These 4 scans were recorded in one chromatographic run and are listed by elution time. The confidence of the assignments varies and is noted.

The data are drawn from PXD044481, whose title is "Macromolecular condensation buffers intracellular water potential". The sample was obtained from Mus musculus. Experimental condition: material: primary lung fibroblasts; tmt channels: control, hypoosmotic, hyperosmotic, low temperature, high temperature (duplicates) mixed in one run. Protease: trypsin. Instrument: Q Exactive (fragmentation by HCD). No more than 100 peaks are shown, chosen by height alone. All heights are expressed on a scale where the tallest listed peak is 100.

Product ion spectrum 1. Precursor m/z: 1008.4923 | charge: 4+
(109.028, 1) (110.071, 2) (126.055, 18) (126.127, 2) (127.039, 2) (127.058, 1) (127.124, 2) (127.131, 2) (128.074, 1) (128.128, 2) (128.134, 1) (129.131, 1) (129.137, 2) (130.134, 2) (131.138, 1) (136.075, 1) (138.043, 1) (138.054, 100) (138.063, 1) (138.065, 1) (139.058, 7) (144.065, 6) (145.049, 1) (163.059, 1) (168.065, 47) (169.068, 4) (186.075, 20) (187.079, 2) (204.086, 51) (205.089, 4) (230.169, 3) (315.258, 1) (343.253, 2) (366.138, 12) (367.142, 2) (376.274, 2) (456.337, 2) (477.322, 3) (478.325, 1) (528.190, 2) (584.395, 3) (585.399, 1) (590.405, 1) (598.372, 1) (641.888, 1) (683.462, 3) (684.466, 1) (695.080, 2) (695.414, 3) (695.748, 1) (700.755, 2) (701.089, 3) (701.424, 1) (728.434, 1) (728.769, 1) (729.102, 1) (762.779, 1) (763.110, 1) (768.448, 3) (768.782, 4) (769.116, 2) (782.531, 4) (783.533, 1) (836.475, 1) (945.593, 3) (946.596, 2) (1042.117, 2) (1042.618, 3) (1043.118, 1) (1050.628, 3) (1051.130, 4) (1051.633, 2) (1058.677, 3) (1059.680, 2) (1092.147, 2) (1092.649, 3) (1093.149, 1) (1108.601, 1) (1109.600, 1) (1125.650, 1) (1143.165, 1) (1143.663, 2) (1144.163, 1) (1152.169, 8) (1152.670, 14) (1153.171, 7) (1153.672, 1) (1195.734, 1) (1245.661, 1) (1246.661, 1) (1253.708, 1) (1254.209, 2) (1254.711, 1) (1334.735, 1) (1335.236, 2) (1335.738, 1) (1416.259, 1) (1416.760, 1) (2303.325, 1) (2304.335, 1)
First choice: (tmt)-LLQVVYLHSNNITK(tmt) carrying about 1931 Da of N-glycan of unsettled composition
Match probability: 90%
Next best: none close
Peak identities: 376.274 = y1, 477.322 = y2, 343.253 = b1, 456.337 = b2, 584.395 = b3, 683.462 = b4, 782.531 = b5, 945.593 = b6, 1058.677 = b7, 138.054 = ox HexNAc fragment, 144.065 = ox HexNAc fragment, 168.065 = ox HexNAc-2H2O, 186.075 = ox HexNAc-H2O, 204.086 = ox HexNAc, 366.138 = ox HexHexNAc, 528.190 = ox Hex2HexNAc, 700.755 = Y0³⁺, 768.448 = Y1³⁺, 1050.628 = Y0²⁺, 1152.169 = Y1²⁺, 1253.708 = Y2²⁺, 110.071 = imm(H), 136.075 = imm(Y), 230.169 = tag ion, 126.127 = reporter, 127.124 = reporter, 127.131 = reporter, 128.128 = reporter, 128.134 = reporter, 129.131 = reporter, 129.137 = reporter, 130.134 = reporter, 131.138 = reporter, 139.058 = ox HexNAc fragment M+1, 169.068 = ox HexNAc-2H2O M+1, 187.079 = ox HexNAc-H2O M+1, 205.089 = ox HexNAc M+1, 367.142 = ox HexHexNAc M+1, 478.325 = y2 M+1, 585.399 = b3 M+1, 684.466 = b4 M+1, 701.089 = Y0³⁺ M+1, 701.424 = Y0³⁺ M+2, 768.782 = Y1³⁺ M+1, 769.116 = Y1³⁺ M+2, 783.533 = b5 M+1, 946.596 = b6 M+1, 1051.130 = Y0²⁺ M+1, 1051.633 = Y0²⁺ M+2, 1059.680 = b7 M+1, 1152.670 = Y1²⁺ M+1, 1153.171 = Y1²⁺ M+2, 1153.672 = Y1²⁺ M+3, 1254.209 = Y2²⁺ M+1, 1254.711 = Y2²⁺ M+2

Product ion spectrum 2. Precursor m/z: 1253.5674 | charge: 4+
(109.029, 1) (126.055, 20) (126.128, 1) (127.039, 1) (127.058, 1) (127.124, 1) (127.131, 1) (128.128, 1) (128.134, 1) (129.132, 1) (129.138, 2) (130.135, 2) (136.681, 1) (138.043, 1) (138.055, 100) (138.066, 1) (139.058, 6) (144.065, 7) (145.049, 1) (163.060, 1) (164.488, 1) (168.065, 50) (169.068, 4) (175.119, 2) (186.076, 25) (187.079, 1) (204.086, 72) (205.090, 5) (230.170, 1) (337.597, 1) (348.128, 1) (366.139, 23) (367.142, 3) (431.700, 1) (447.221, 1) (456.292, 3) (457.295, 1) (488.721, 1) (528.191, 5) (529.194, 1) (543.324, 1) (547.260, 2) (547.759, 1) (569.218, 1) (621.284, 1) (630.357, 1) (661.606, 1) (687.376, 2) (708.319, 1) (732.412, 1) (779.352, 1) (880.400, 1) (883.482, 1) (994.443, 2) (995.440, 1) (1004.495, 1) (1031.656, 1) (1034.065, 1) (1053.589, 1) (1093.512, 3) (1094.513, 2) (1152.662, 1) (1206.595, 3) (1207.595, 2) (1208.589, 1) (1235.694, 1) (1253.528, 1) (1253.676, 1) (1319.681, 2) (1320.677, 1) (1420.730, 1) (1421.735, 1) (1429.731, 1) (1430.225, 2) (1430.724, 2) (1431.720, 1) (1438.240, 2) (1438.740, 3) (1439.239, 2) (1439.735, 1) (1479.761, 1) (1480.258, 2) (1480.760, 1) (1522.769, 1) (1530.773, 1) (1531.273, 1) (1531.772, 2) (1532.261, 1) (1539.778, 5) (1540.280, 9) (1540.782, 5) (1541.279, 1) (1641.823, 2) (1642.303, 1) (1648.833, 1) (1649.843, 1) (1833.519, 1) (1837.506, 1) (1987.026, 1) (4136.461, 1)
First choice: unknown

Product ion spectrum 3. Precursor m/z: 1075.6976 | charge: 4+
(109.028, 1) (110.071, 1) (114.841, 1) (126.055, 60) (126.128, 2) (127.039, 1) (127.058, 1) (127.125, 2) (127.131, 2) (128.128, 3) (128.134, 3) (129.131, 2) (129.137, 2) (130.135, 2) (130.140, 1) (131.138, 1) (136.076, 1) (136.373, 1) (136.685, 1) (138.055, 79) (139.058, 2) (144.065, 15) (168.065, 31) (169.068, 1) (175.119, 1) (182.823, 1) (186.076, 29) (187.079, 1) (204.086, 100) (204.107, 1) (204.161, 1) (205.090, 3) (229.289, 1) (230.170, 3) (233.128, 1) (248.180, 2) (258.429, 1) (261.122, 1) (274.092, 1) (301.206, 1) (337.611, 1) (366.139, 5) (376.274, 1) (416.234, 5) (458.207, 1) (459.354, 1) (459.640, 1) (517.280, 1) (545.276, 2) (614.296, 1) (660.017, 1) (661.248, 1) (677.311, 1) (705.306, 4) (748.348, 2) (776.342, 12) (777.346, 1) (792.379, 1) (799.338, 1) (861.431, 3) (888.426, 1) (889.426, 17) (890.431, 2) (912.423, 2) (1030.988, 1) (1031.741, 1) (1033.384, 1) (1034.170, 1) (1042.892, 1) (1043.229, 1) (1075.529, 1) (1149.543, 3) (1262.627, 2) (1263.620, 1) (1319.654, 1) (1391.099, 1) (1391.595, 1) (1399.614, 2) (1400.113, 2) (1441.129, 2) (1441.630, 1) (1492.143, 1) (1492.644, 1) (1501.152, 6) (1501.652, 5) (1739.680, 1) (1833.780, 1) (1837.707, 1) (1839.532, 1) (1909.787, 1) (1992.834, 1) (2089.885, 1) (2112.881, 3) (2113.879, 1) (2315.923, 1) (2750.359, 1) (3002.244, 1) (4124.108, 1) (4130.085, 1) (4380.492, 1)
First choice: (tmt)-ADEC(cam)ALPYLGATC(cam)YC(cam)DLFC(cam)N(HexNAc5Hex3)R
Match probability: 90%
Next best: none close
Modifications: a TMT 6/10/11-plex tag on the N-terminus, carbamidomethylation on C4, carbamidomethylation on C13, carbamidomethylation on C15, carbamidomethylation on C19 and an N-glycan of composition HexNAc5Hex3 on N20
Matched intensity: 76%
Peak identities: 175.119 = y1, 301.206 = b1, 416.234 = b2, 545.276 = b3, 705.306 = b4, 776.342 = b5, 889.426 = b6, 1149.543 = b8, 1262.627 = b9, 677.311 = a4, 748.348 = a5, 861.431 = a6, 138.055 = ox HexNAc fragment, 144.065 = ox HexNAc fragment, 168.065 = ox HexNAc-2H2O, 186.076 = ox HexNAc-H2O, 204.086 = ox HexNAc, 366.139 = ox HexHexNAc, 1399.614 = Y0²⁺, 1501.152 = Y1²⁺, 233.128 = int(PY-CO), 261.122 = int(PY), 230.170 = tag ion, 126.128 = reporter, 127.125 = reporter, 127.131 = reporter, 128.128 = reporter, 128.134 = reporter, 129.131 = reporter, 129.137 = reporter, 130.135 = reporter, 130.140 = reporter, 131.138 = reporter, 139.058 = ox HexNAc fragment M+1, 169.068 = ox HexNAc-2H2O M+1, 187.079 = ox HexNAc-H2O M+1, 205.090 = ox HexNAc M+1, 777.346 = b5 M+1, 890.431 = b6 M+1, 1263.620 = b9 M+1, 1400.113 = Y0²⁺ M+1, 1501.652 = Y1²⁺ M+1

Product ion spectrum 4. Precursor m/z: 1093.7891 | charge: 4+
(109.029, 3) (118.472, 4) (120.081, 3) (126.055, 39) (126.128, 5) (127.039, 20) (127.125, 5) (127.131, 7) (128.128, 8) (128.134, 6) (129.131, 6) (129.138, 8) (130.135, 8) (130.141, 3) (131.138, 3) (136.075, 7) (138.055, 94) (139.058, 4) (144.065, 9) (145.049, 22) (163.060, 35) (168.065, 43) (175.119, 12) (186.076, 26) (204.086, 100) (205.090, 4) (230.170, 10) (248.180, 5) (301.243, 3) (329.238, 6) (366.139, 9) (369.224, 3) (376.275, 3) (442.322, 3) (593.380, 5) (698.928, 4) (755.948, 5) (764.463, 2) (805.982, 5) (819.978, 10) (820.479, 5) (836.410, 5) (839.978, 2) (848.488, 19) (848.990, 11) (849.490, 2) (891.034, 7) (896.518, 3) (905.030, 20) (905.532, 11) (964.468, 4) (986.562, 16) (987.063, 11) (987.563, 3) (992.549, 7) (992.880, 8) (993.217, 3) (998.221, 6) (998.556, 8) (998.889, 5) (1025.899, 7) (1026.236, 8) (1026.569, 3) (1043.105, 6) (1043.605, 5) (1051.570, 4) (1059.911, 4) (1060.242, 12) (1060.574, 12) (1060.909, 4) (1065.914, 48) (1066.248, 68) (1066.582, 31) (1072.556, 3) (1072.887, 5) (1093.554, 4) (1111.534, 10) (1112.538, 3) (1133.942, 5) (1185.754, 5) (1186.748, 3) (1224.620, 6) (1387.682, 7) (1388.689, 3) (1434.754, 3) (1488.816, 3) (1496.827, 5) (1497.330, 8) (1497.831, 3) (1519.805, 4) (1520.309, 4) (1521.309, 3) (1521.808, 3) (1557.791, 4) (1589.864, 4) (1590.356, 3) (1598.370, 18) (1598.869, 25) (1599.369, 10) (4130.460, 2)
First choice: (tmt)-VILRPYLTPNNQGLYIFQGN(HexNAc2Hex6)STVR selected as M+1
Match probability: 90%
Next best: none close
Modifications: a TMT 6/10/11-plex tag on the N-terminus and an N-glycan of composition HexNAc2Hex6 on N20
Matched intensity: 71%
Peak identities: 175.119 = y1, 329.238 = b1, 442.322 = b2, 1185.754 = b8, 593.380 = b8²⁺, 698.928 = b10²⁺, 755.948 = b11²⁺, 819.978 = b12²⁺, 848.488 = b13²⁺, 905.030 = b14²⁺, 986.562 = b15²⁺, 1043.105 = b16²⁺, 839.978 = b13-NH3²⁺, 896.518 = b14-NH3²⁺, 301.243 = a1, 138.055 = ox HexNAc fragment, 144.065 = ox HexNAc fragment, 168.065 = ox HexNAc-2H2O, 186.076 = ox HexNAc-H2O, 204.086 = ox HexNAc, 366.139 = ox HexHexNAc, 998.221 = Y0³⁺, 1065.914 = Y1³⁺, 1496.827 = Y0²⁺, 1598.370 = Y1²⁺, 120.081 = imm(F), 136.075 = imm(Y), 230.170 = tag ion, 126.128 = reporter, 127.125 = reporter, 127.131 = reporter, 128.128 = reporter, 128.134 = reporter, 129.131 = reporter, 129.138 = reporter, 130.135 = reporter, 130.141 = reporter, 131.138 = reporter, 139.058 = ox HexNAc fragment M+1, 205.090 = ox HexNAc M+1, 820.479 = b12²⁺ M+1, 848.990 = b13²⁺ M+1, 849.490 = b13²⁺ M+2, 905.532 = b14²⁺ M+1, 987.063 = b15²⁺ M+1, 987.563 = b15²⁺ M+2, 998.556 = Y0³⁺ M+1, 998.889 = Y0³⁺ M+2, 1043.605 = b16²⁺ M+1, 1066.248 = Y1³⁺ M+1, 1066.582 = Y1³⁺ M+2, 1186.748 = b8 M+1, 1497.330 = Y0²⁺ M+1, 1497.831 = Y0²⁺ M+2, 1598.869 = Y1²⁺ M+1, 1599.369 = Y1²⁺ M+2